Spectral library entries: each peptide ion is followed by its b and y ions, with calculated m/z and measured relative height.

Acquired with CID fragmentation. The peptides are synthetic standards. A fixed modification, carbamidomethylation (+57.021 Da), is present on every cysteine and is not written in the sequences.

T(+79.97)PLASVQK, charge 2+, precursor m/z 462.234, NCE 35
147.11 13 y(1)
231.14 2 y(4)^2
266.66 2 y(5)^2
275.17 16 y(2)
279.07 25 b(2)
323.20 7 y(6)^2
371.73 34 y(7)^2
374.24 7 y(3)
392.16 31 b(3)
532.31 63 y(5)
550.23 5 b(5)
645.39 100 y(6)
649.30 5 b(6)
742.45 75 y(7)
777.35 19 b(7)

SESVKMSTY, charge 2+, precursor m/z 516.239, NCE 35
182.08 19 y(1)
217.08 43 b(2)
283.13 7 y(2)
304.11 8 b(3)
370.16 3 y(3)
375.18 2 b(7)^2
403.18 7 b(4)
408.20 5 y(7)^2
425.70 8 b(8)^2
472.72 2 y(8)^2
501.20 7 y(4)
531.28 3 b(5)
629.30 29 y(5)
662.32 5 b(6)
728.36 13 y(6)
749.35 9 b(7)
815.40 100 y(7)
850.40 32 b(8)

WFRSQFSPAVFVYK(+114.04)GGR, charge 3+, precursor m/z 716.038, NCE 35
232.14 2 y(2)
289.16 18 y(3)
334.15 2 b(2)
347.69 8 y(5)^2
353.18 2 b(5)^2
397.22 10 y(6)^2
426.71 2 b(6)^2
470.75 17 y(7)^2
490.26 5 b(3)
518.75 7 b(8)^2
520.29 9 y(8)^2
531.30 33 y(4)
554.27 22 b(9)^2
577.29 6 b(4)
604.33 58 y(10)^2
647.85 6 y(11)^2
677.34 34 b(11)^2
694.36 100 y(5)
705.35 12 b(5)
726.87 9 b(12)^2
785.41 5 y(13)^2
793.43 44 y(6)
808.41 10 b(13)^2
828.93 8 y(14)^2
852.42 10 b(6)
906.98 5 y(15)^2
929.48 29 b(14)^2
939.45 21 b(7)
940.50 50 y(7)
957.99 5 b(15)^2
980.51 5 y(16)^2
986.50 18 b(16)^2
1039.57 10 y(8)
1107.54 10 b(9)
1110.61 5 y(9)
1206.61 14 b(10)
1207.66 14 y(10)
1353.67 6 b(11)
1452.74 2 b(12)

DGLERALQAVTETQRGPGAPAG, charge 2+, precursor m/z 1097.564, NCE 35
526.26 1 y(7)
571.28 1 b(5)
834.94 2 b(15)^2
863.45 1 b(16)^2
883.46 2 b(8)
890.48 10 y(18)^2
911.47 6 y(10)
940.48 1 b(18)^2
954.50 1 b(9)
976.00 2 b(19)^2
1011.54 1 y(20)^2
1040.51 100 y(11)
1053.57 2 b(10)
1060.05 4 b(21)^2
1141.56 3 y(12)
1240.63 2 y(13)
1283.66 3 b(12)
1311.67 3 y(14)
1439.72 1 y(15)
1623.84 2 y(17)

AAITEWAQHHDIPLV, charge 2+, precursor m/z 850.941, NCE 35
328.22 23 y(3)
441.31 4 y(4)
486.26 1 b(5)
573.28 1 b(10)^2
608.32 2 y(10)^2
630.79 40 b(11)^2
672.34 2 b(6)
687.33 67 b(12)^2
693.39 3 y(6)
723.36 5 y(12)^2
735.86 24 b(13)^2
743.37 6 b(7)
779.90 5 y(13)^2
792.40 70 b(14)^2
815.42 5 y(14)^2
830.45 8 y(7)
958.51 3 y(8)
1008.49 3 b(9)
1029.55 6 y(9)
1145.55 3 b(10)
1215.63 6 y(10)
1260.58 11 b(11)
1344.67 2 y(11)
1373.66 100 b(12)
1445.72 2 y(12)